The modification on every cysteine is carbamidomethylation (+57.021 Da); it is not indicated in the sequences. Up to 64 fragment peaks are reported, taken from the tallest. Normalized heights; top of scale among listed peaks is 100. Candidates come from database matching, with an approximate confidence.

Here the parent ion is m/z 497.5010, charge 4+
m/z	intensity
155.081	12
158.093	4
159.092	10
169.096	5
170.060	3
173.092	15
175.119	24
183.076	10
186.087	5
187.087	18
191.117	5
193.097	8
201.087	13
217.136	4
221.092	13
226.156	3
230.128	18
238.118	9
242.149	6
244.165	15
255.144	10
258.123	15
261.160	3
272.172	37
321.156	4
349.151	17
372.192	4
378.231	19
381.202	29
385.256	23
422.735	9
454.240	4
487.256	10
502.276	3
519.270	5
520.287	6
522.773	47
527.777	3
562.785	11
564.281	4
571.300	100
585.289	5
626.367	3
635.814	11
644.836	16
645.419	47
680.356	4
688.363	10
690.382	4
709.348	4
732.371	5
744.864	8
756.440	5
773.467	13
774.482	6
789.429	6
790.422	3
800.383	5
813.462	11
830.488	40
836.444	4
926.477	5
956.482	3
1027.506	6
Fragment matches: 244.165 [y_2 +PK] | 626.367 [y_5 +RPE] | 789.429 [y_6 +Y] | 926.477 [y_7 +H] | 527.777 [y_8++ +Q] | 585.289 [y_9++ +D] | 635.814 [y_10++ +T] | 709.348 [y_11++ +F] | 744.864 [y_12++ +A] | 258.123 [b_2 +AW] | 226.156 [y_2-H2O] | 519.270 [y_8-NH3++] | 800.383 [y_13-NH3++] | 230.128 [a_2] | 159.092 [imm(W)]
Candidate: AWLQAFTDQHYRPEPK
How sure: highly likely, 90%
PTMs: none
Formula: C92H131N25O25
Monoisotopic mass: 1985.9748 Da
Precursor error: +0.0 ppm
Explained intensity: 15%
Bond coverage: 10 of 15
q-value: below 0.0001
Source protein: DUF3305 domain-containing protein (Rmet_2766, Q1LJN7)
Residues: 146-161
Organism: Cupriavidus metallidurans
Neutral mass: 1985.975 Da
Order not shown by the fragments: A1-W2, L3-Q4, R12-E14, P15-K16
Probable second peptide in the scan: YGQFLLPR (2+), giving 175.119 [y_1] | 221.092 [b_2] | 272.172 [y_2] | 349.151 [b_3] | 385.256 [y_3] | 773.467 [y_6] | 830.488 [y_7]

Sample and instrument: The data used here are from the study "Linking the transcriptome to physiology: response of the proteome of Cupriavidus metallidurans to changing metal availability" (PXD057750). The sample was sourced from Cupriavidus metallidurans CH34. Protease used: trypsin. Acquisition details: instrument Orbitrap Exploris 480, fragmentation HCD.